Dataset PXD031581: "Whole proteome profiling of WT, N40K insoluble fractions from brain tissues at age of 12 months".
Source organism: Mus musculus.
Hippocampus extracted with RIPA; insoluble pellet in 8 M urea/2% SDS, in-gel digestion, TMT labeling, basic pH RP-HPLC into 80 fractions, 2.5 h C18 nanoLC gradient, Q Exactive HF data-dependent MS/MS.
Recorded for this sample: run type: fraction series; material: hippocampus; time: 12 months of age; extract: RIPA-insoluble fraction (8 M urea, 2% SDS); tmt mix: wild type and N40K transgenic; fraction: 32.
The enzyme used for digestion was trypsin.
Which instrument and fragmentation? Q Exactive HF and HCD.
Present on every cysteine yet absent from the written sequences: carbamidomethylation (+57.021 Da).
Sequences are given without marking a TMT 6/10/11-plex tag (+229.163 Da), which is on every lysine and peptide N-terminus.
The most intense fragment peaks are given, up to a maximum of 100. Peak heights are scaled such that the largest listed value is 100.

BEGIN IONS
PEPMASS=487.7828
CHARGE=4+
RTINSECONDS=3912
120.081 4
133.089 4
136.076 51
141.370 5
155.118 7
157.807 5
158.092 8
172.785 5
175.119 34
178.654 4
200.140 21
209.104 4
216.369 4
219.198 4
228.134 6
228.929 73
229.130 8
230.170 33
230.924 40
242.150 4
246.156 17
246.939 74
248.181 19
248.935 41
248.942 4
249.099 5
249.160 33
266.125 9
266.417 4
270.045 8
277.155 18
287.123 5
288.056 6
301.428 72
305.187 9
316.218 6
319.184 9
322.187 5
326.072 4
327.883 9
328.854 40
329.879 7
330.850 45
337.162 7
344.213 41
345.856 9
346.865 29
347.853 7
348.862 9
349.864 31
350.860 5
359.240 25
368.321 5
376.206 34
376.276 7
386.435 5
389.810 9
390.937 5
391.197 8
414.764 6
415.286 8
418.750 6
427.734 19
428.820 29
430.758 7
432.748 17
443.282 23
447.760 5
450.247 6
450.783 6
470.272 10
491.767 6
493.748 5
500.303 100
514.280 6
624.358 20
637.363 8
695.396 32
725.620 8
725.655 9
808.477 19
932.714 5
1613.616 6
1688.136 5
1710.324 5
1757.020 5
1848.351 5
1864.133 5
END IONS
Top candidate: NVGHNIYILAHQLAR
Probability correct: 99%
Could also be: none
Modified residues: only the fixed ones
Formula: C85[13C]4H143N26[15N]O22
Theoretical neutral mass: 1947.1006 Da
Explained intensity: 38%
Protein match: Inositol 1,4,5-trisphosphate-gated calcium channel ITPR1 (Itpr1, P11881)
Protein positions: 2150-2164
Organism: Mus musculus
Precursor neutral mass: 1947.102 Da
Residues whose order the peaks leave open: H11-Q12
Ions assigned: {"imm. Y": 136.076, "y1-NH3": 158.092, "y1": 175.119, "y2-NH3": 229.130, "cleaved tag": 230.170, "y2": 246.156, "a1": 316.218, "b4 2+": 319.184, "int LAH": 322.187, "int AHQ": 337.162, "b1": 344.213, "y3": 359.240, "b5 2+": 376.206, "int NIY": 391.197, "a2": 415.286, "b6 2+": 432.748, "b2": 443.282, "int LAHQ": 450.247, "y4-NH3": 470.272, "b3": 500.303, "b7 2+": 514.280, "y5": 624.358, "b4": 637.363, "y6": 695.396, "y7": 808.477}